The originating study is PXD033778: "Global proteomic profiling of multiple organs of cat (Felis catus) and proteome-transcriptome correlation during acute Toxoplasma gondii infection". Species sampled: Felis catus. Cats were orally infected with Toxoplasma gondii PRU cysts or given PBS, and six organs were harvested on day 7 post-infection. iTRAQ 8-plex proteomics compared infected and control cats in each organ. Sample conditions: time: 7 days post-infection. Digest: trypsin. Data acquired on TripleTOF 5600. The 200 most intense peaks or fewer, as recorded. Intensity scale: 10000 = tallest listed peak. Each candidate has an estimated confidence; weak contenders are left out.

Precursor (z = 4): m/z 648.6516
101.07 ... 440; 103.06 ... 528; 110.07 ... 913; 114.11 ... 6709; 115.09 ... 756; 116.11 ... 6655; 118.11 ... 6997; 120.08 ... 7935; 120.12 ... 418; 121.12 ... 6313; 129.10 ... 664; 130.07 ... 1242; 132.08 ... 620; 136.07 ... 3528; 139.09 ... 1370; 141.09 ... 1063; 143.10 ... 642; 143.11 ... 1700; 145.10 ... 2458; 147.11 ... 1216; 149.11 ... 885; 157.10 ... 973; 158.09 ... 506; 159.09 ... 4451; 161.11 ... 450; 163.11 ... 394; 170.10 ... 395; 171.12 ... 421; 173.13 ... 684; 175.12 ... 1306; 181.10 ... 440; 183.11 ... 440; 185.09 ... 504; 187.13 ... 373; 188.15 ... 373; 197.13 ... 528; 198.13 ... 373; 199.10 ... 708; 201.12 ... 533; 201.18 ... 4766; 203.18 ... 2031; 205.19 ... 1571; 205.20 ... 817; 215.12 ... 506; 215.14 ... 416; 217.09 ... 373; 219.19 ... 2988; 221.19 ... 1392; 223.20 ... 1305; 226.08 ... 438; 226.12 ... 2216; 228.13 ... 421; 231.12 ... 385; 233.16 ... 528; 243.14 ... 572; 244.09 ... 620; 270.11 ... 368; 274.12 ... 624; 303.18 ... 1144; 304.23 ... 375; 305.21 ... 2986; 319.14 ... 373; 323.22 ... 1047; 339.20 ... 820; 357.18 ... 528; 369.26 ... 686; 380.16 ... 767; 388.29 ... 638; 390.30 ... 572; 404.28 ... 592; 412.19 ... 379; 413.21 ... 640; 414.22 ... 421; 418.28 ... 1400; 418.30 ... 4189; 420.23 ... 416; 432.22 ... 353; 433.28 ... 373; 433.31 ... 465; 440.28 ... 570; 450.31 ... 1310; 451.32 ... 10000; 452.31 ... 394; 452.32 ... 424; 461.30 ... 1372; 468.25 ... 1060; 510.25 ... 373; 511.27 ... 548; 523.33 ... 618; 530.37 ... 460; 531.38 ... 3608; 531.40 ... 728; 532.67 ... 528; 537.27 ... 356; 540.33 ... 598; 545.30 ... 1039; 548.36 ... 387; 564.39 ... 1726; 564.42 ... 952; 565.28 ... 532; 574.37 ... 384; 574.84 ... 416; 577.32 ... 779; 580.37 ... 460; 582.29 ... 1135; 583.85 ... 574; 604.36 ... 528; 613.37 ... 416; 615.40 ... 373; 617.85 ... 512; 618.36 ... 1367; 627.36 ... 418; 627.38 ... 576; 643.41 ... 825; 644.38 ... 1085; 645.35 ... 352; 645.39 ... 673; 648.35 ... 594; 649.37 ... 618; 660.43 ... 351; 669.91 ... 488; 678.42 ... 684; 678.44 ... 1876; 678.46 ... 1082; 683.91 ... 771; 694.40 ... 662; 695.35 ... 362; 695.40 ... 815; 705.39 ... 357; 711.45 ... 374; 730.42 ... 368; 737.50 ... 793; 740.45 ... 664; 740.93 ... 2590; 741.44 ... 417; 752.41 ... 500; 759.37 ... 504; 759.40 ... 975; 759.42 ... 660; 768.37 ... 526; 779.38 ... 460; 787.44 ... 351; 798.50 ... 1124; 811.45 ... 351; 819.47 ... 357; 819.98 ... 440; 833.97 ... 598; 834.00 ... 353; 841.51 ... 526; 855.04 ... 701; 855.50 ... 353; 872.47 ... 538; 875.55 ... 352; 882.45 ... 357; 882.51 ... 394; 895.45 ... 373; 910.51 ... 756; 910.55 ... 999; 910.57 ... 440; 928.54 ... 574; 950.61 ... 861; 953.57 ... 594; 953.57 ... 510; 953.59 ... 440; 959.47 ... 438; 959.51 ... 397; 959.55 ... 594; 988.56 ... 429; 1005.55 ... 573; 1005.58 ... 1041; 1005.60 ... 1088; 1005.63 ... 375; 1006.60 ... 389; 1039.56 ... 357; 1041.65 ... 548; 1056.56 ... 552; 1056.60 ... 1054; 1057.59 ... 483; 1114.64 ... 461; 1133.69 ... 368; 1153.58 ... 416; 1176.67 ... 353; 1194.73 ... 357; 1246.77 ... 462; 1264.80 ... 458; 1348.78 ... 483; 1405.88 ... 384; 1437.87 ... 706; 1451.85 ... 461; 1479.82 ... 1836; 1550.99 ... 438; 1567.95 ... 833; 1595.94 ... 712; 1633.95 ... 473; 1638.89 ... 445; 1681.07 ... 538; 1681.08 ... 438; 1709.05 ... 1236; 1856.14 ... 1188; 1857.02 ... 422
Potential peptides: {"(itraq8)-IIFYSLIK(itraq8)PTINEK(itraq8)": "high, 99%"}
Chemical formula: C102[13C]21H203N26[15N]3O30; Monoisotopic mass: 2590.5866 Da; Mass error: -3.6 ppm; Bond coverage: 11 of 13; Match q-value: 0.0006; Protein: ATP-dependent RNA helicase SUPV3L1, mitochondrial (SUPV3L1, A0ABI7Y7G0); Position in protein: 441-454; Neutral mass: 2590.577 Da
Labelled peaks: 451.32 = y1, 118.11 = reporter ion, 114.11 = reporter ion, 116.11 = reporter ion, 121.12 = reporter ion, 418.30 = b1, 531.38 = b2, 136.07 = Imm-Y, 305.21 = intact tag, 678.44 = b3, 1005.60 = y6, 910.55 = b5-H2O, 1437.87 = y7, 694.40 = y3, 928.54 = b5, 390.30 = a1, 1041.65 = b6, 841.51 = b4, 580.37 = y2, 988.56 = y6-NH3, 452.32 = y1 isotope, 120.12 = reporter ion, 1006.60 = y6 isotope, 660.43 = b3-H2O